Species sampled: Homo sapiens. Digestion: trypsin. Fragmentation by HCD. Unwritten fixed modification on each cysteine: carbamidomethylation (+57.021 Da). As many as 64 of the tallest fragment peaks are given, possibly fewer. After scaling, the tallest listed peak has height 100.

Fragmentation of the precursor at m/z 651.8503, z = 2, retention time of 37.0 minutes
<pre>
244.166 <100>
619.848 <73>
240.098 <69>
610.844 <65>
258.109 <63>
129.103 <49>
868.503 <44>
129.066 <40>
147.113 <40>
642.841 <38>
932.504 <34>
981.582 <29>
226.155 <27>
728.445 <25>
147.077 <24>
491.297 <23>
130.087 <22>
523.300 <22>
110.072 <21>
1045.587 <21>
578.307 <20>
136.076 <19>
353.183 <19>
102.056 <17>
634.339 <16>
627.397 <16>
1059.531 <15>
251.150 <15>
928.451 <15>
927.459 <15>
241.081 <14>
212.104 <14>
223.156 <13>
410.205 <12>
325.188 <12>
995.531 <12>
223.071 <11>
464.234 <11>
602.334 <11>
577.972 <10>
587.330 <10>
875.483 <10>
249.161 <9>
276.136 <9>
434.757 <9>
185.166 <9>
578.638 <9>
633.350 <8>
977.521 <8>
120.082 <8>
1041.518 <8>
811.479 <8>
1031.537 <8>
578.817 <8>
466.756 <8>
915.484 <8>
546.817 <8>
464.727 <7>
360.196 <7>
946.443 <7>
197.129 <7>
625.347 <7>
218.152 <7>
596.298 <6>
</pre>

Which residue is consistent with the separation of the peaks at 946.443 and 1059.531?
Spacing 113.088 -> leucine or isoleucine (L/I), residue mass 113.084.

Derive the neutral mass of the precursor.
Using (m/z − 1.00728) × 2, the mass is 1301.686 Da.

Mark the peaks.
y1 +K (147.113), y2 +P (244.166), y5 +NRL (627.397), y6 +T (728.445), y7 +M(+15.99) (875.483), y8 +G (932.504), y8 2+ (466.756), y9 +L (1045.587), y9 2+ (523.300), y10 2+ +Q (587.330), b2 +EQ (258.109), b8 (946.443), b9 +L (1059.531), y1-H2O (129.103), y1-NH3 (130.087), y2-H2O (226.155), y7-CH4SO (811.479), y8-CH4SO (868.503), y8-NH3 (915.484), y8-CH4SO 2+ (434.757), y9-CH4SO 2+ (491.297), y10-NH3 2+ (578.817), b2-H2O (240.098), b2-NH3 (241.081), b3-H2O (353.183), b4-H2O (410.205), b8-H2O 2+ (464.727), b9-CH4SO (995.531), b9-H2O (1041.518), a1 (102.056), a9 (1031.537), precursor-CH4SO 2+ (619.848), precursor-H2O 2+ (642.841)

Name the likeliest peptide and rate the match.
EQLGM(+15.99)TNRLPK - firm, 99%

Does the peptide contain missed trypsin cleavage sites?
1 altogether: after R8.

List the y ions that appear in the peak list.
y1, y2, y5, y6, y7, y8, y9 and y10.